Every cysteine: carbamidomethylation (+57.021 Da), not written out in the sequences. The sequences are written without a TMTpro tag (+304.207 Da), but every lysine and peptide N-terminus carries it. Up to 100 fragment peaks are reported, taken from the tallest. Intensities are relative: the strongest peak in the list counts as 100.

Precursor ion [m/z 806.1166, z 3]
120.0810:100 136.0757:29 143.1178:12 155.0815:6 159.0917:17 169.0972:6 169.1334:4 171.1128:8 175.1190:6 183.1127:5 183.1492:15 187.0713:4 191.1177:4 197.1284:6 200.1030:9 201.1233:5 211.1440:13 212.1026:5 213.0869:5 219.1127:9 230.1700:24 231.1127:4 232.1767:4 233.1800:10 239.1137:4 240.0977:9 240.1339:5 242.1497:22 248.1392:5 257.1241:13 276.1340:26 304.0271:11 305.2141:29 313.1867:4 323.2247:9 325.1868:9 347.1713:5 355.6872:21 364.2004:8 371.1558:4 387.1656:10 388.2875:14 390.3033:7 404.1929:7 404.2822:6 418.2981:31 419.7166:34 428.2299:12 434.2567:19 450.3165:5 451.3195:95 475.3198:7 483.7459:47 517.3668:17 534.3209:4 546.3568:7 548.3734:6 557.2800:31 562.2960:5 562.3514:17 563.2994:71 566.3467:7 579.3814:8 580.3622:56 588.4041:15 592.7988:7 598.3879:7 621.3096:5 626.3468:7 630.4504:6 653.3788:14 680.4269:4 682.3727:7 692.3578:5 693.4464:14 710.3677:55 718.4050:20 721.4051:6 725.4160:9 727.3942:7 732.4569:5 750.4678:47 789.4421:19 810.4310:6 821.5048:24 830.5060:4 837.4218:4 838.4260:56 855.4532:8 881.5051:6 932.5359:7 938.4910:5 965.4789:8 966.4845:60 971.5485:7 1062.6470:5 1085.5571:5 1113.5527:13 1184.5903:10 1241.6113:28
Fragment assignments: 451.3195 y1 | 580.3622 y2 | 693.4464 y3 | 750.4678 y4 | 821.5048 y5 | 1062.6470 y7 | 434.2567 b1 | 563.2994 b2 | 710.3677 b3 | 838.4260 b4 | 966.4845 b5 | 1113.5527 b6 | 1184.5903 b7 | 1241.6113 b8 | 562.3514 y2-H2O | 732.4569 y4-H2O | 932.5359 y6-NH3 | 692.3578 b3-H2O | 682.3727 a3 | 810.4310 a4 | 938.4910 a5 | 1085.5571 a6 | 143.1178 int. GI-CO | 171.1128 int. GI | 191.1177 int. FA-CO | 200.1030 int. QA | 219.1127 int. FA | 242.1497 int. LQ | 248.1392 int. FQ-CO | 257.1241 int. QQ | 276.1340 int. FQ | 313.1867 int. LQA | 347.1713 int. QFA | 404.1929 int. FQQ | 120.0810 Imm-F | 305.2141 intact tag
Possible identities:
1) EEFQQFAGILQAGIEK: 0.99
Modified residues: only the fixed ones
Mass error: -0.6 ppm
Matched intensity: 56%
Bond coverage: 14 of 15
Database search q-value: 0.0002
From protein: Quinone oxidoreductase (Cryz, Q6AYT0)
Protein positions: 277-292
Protein's organism: Rattus norvegicus
Observed mass: 2415.328 Da

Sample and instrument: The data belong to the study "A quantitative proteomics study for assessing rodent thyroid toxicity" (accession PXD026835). Species of origin: Rattus norvegicus. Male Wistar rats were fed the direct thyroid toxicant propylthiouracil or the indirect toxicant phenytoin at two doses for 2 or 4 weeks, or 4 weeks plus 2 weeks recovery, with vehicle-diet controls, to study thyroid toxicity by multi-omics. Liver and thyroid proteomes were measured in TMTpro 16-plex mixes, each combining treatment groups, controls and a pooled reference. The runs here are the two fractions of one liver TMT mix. Sample conditions: strain: Wistar (RjHan:WI), male; material: liver; fraction: 1. Enzyme: trypsin. Precursors were fragmented using HCD; instrument: Q Exactive HF.